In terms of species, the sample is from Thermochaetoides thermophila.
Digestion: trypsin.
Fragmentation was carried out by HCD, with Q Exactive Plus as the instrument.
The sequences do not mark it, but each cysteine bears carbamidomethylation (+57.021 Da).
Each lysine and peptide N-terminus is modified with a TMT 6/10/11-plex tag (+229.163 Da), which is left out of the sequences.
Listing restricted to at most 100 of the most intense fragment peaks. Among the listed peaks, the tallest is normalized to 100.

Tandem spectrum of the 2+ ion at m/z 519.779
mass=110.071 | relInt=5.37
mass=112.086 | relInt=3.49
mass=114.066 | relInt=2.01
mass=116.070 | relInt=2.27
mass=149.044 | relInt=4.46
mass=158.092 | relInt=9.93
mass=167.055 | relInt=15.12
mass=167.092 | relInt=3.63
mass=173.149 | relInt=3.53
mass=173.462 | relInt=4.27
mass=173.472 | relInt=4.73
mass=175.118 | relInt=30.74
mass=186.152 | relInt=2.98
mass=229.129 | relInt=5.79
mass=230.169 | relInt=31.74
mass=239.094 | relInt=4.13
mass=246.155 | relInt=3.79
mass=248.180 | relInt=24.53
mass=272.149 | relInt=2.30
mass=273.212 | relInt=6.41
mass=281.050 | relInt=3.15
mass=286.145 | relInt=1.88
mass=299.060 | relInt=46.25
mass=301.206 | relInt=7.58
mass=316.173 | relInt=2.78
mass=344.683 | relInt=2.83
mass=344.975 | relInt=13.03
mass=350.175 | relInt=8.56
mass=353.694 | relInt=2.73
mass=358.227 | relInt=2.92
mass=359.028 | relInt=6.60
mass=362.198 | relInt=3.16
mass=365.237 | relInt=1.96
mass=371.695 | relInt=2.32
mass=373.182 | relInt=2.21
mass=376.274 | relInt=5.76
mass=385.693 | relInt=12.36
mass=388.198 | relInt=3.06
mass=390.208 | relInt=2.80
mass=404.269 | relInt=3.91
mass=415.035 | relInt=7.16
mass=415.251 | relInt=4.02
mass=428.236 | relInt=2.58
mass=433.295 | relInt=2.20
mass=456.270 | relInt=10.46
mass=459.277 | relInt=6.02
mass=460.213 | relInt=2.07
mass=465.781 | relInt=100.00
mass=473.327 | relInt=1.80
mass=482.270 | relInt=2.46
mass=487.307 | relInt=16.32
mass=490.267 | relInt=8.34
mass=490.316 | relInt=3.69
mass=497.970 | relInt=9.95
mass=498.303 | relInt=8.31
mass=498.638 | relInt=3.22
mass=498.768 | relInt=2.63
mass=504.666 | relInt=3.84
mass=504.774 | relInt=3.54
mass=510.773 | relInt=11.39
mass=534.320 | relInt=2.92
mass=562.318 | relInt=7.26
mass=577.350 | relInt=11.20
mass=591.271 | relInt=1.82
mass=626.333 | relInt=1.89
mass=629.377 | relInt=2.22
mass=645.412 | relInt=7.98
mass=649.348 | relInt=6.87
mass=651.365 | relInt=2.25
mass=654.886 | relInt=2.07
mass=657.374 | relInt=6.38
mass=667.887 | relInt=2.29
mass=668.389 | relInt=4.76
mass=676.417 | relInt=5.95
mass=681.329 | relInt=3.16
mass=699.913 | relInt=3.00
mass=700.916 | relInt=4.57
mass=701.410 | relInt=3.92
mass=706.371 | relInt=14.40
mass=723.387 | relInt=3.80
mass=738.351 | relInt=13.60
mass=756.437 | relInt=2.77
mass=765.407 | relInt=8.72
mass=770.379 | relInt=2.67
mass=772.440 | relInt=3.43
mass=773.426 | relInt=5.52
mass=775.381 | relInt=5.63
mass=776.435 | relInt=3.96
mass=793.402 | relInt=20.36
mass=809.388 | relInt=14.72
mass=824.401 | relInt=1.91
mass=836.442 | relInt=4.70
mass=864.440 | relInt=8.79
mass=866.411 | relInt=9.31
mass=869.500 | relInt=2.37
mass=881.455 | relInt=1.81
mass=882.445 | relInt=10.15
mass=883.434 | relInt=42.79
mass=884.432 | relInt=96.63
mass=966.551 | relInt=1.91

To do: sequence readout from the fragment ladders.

The 2+ precursor ion, m/z 519.779, has neutral mass 1037.543 Da.

y ions in order from the C-terminus, measured from water plus a proton (19.018):
y1 175.118: +156.100 = R
y2 246.155: +71.037 = A
y4 390.208: +144.053 = perhaps G + S (order unknown)
y ion 681.329: +291.121 = perhaps Q + Y (order unknown)
y ion 738.351: +57.022 = G
Going from the last y ion to the whole peptide (MH+): 300.20 = A with the terminal +229.16

The b ions, taken from the N-terminus, build up from a proton (1.007):
b1 301.206: +300.199 = A with the terminal +229.16
b2 358.227: +57.021 = G
b3 415.251: +57.024 = G
b4 562.318: +147.067 = F
b5 649.348: +87.030 = S
b6 706.371: +57.023 = G
b7 793.402: +87.031 = S
b8 864.440: +71.038 = A
From the end of the b ladder to the whole peptide (MH+, less water): 156.10 = R

Peptide: AGGFSGSAR | calculated mass: 1037.546 Da.

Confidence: secure, 99%
What each peak is: y1 (175.118); y2 (246.155); y4 (390.208); y7 (681.329); y8 (738.351); b1 (301.206); b2 (358.227); b3 (415.251); b4 (562.318); b5 (649.348); b6 (706.371); b7 (793.402); b8 (864.440); y1-17 (158.092); y2-17 (229.129); y4-17 (373.182); y5-17 (460.213); a1 (273.212); a4 (534.320); a7 (765.407); a8 (836.442); p-18^2 (510.773); immonium R-17 (112.086); intact tag (230.169)